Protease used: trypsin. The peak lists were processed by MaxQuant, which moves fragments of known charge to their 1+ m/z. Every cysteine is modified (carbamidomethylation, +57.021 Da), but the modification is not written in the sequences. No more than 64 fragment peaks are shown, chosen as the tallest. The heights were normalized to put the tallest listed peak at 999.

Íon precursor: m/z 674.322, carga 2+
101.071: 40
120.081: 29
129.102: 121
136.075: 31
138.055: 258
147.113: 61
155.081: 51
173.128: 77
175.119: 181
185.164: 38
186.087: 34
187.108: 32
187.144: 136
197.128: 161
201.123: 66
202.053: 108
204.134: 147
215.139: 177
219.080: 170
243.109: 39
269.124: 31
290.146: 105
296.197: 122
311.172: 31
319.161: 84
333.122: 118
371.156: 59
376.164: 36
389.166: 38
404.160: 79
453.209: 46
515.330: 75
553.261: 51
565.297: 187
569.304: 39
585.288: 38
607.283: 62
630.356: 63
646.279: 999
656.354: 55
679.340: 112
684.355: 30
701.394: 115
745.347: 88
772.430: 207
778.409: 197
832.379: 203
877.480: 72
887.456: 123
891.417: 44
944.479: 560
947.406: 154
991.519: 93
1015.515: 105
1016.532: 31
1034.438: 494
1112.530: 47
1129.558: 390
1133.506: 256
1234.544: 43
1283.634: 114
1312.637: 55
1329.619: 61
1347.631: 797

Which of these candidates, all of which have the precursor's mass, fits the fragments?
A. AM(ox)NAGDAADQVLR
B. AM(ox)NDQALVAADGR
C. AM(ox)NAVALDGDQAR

Chosen: A (AM(ox)NAGDAADQVLR).

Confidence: 99%
Peak identities: 101.071 -> imm. Q; 155.081 -> b2-64; 175.119 -> y1; 219.080 -> b2; 243.109 -> internal NAG; 269.124 -> b3-64; 333.122 -> b3; 376.164 -> a4; 404.160 -> b4; 515.330 -> y4; 630.356 -> y5; 701.394 -> y6; 772.430 -> y7; 887.456 -> y8; 944.479 -> y9; 1015.515 -> y10; 1112.530 -> y11-17; 1129.558 -> y11; 1347.631 -> prec